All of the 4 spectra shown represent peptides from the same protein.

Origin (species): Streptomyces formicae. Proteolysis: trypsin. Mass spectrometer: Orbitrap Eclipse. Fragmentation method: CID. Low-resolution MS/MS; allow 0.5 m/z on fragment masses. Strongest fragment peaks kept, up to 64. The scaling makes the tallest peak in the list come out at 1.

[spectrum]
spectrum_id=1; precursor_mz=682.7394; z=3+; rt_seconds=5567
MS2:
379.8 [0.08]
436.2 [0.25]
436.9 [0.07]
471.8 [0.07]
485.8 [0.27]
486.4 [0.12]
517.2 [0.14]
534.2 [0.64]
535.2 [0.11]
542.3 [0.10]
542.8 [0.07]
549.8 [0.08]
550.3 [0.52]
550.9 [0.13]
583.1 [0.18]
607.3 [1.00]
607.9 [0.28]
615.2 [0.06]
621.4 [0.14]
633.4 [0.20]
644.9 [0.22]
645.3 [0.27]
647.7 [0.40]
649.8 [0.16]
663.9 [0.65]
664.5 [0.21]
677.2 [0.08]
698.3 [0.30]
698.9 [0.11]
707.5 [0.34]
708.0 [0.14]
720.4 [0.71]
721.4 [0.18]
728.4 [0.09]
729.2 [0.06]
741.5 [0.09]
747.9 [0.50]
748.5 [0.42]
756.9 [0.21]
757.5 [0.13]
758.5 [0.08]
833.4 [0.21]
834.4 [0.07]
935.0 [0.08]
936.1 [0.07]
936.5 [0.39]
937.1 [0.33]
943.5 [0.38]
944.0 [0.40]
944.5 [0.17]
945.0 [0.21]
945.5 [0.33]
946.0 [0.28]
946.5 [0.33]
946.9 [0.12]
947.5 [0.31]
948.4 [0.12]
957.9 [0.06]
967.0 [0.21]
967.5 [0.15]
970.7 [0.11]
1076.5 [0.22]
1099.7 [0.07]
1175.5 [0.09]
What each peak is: 379.8 [b4^2]; 436.2 [b5^2]; 485.8 [b6^2]; 517.2 [y4-NH3]; 534.2 [y4]; 535.2 [y4 M+1]; 550.3 [b7^2]; 607.3 [b8^2]; 615.2 [y5-H2O]; 633.4 [y5]; 644.9 [y11^2]; 663.9 [b9^2]; 707.5 [b10^2]; 720.4 [y6]; 721.4 [y6 M+1]; 741.5 [b4-NH3]; 747.9 [b11-H2O^2]; 756.9 [b11^2]; 833.4 [y7]; 834.4 [y7 M+1]; 936.5 [b14^2]; 970.7 [b6]; 1076.5 [y9]; 1099.7 [b7]; 1175.5 [y10]
Proposed sequence: [TMTpro]-RALILVENLSVPFDR [0.99]

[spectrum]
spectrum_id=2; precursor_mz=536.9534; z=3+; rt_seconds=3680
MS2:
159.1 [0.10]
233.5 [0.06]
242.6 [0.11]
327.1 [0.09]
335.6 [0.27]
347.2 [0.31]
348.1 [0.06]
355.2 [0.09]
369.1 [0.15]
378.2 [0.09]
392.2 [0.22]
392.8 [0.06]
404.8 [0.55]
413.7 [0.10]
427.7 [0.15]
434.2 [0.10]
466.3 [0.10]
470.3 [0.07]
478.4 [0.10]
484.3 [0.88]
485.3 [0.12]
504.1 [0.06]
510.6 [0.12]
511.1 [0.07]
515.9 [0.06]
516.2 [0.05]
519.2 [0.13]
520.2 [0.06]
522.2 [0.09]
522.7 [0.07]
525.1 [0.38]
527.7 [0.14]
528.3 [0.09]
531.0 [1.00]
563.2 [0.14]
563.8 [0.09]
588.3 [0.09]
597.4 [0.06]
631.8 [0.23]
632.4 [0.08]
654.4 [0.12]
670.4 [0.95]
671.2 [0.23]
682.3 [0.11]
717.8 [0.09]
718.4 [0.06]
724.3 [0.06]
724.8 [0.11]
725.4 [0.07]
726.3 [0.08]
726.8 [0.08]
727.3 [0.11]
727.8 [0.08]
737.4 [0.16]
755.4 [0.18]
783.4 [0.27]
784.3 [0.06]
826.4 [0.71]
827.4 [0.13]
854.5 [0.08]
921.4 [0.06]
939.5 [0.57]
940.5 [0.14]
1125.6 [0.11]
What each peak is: 159.1 [Imm-W]; 335.6 [y5^2]; 347.2 [y3]; 392.2 [y6^2]; 404.8 [b5-H2O^2]; 413.7 [b5^2]; 427.7 [y7^2]; 434.2 [b1]; 466.3 [y4-H2O]; 470.3 [b6^2]; 478.4 [y8^2]; 484.3 [y4]; 485.3 [y4 M+1]; 531.0 [p-H2O^3]; 563.2 [b7^2]; 588.3 [y10^2]; 597.4 [b2]; 631.8 [b8^2]; 654.4 [b3]; 670.4 [y5]; 671.2 [y5 M+1]; 682.3 [b9^2]; 717.8 [b10^2]; 737.4 [b4-H2O]; 755.4 [b4]; 783.4 [y6]; 784.3 [y6 M+1]; 826.4 [b5]; 827.4 [b5 M+1]; 854.5 [y7]; 921.4 [b6-H2O]; 939.5 [b6]; 940.5 [b6 M+1]; 1125.6 [b7]
Proposed sequence: [TMTpro]-EYGTALWHTAR [0.99]

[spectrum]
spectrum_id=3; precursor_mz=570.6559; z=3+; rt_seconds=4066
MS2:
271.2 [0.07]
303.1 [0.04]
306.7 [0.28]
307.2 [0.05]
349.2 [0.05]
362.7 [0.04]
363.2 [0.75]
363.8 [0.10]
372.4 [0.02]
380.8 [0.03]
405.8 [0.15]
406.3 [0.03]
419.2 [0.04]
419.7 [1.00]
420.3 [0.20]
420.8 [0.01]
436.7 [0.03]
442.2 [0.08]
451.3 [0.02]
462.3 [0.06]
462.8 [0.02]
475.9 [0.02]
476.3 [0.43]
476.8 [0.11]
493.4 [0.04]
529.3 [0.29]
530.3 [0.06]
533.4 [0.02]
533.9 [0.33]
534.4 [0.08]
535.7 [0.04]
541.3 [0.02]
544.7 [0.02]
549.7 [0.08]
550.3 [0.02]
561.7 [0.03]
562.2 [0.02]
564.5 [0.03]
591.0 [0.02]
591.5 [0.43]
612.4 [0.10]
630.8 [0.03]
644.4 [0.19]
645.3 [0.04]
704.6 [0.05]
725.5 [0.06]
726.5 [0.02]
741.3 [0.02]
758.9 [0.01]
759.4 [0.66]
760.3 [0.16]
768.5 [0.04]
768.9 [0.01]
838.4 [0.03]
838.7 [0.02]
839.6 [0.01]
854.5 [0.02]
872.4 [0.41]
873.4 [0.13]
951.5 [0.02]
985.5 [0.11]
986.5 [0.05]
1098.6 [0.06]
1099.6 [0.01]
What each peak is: 271.2 [b2^2]; 303.1 [y2]; 306.7 [b3^2]; 363.2 [b4^2]; 419.7 [b5^2]; 436.7 [y7^2]; 442.2 [b1]; 476.3 [b6^2]; 493.4 [y8^2]; 529.3 [y4]; 530.3 [y4 M+1]; 533.9 [b7^2]; 549.7 [y9^2]; 591.5 [b8^2]; 612.4 [b3]; 644.4 [y5]; 645.3 [y5 M+1]; 704.6 [b10^2]; 725.5 [b4]; 726.5 [b4 M+1]; 759.4 [y6]; 760.3 [y6 M+1]; 768.5 [b11^2]; 838.7 [b5]; 839.6 [b5 M+1]; 872.4 [y7]; 873.4 [y7 M+1]; 985.5 [y8]; 986.5 [y8 M+1]; 1098.6 [y9]; 1099.6 [y9 M+1]
Proposed sequence: [TMTpro]-HVALLLDDPEQR [0.99]

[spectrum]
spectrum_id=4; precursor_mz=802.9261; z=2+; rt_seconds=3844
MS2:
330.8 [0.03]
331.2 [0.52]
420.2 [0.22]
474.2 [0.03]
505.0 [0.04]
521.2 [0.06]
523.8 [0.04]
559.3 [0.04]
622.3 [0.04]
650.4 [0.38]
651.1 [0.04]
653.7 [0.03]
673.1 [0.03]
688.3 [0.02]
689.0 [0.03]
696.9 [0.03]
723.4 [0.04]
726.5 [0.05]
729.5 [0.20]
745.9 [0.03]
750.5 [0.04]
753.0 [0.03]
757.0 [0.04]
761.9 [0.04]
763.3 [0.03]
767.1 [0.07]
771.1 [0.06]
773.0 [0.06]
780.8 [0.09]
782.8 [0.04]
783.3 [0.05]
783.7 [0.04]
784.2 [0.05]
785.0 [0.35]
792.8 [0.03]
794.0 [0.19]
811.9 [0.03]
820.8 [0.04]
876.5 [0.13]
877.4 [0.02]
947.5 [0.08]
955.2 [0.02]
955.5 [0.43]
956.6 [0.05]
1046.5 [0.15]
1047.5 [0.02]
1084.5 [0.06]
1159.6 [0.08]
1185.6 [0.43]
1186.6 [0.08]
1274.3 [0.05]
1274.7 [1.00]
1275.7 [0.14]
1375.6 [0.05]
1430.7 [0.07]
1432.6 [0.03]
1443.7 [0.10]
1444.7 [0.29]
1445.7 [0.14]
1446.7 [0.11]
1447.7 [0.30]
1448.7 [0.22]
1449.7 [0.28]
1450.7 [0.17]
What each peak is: 331.2 [y3]; 420.2 [b1]; 521.2 [b2]; 559.3 [y5]; 622.3 [a3]; 650.4 [b3]; 729.5 [y7]; 794.0 [p-H2O^2]; 876.5 [b5]; 877.4 [b5 M+1]; 947.5 [b6]; 955.5 [y9]; 956.6 [y9 M+1]; 1046.5 [b7]; 1047.5 [b7 M+1]; 1084.5 [y10]; 1159.6 [b8]; 1185.6 [y11]; 1186.6 [y11 M+1]; 1274.7 [b9]; 1275.7 [b9 M+1]; 1430.7 [b11]
Proposed sequence: [TMTpro]-DTEPEAVIDGVR [0.99]

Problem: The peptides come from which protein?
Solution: D-inositol 3-phosphate glycosyltransferase (KY5_0165c, A0A291Q0Y9).

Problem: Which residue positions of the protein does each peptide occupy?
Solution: RALILVENLSVPFDR (14-28), DTEPEAVIDGVR (55-66), EYGTALWHTAR (85-95), HVALLLDDPEQR (358-369).

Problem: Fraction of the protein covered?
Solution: 50 of 421 residues covered (12%).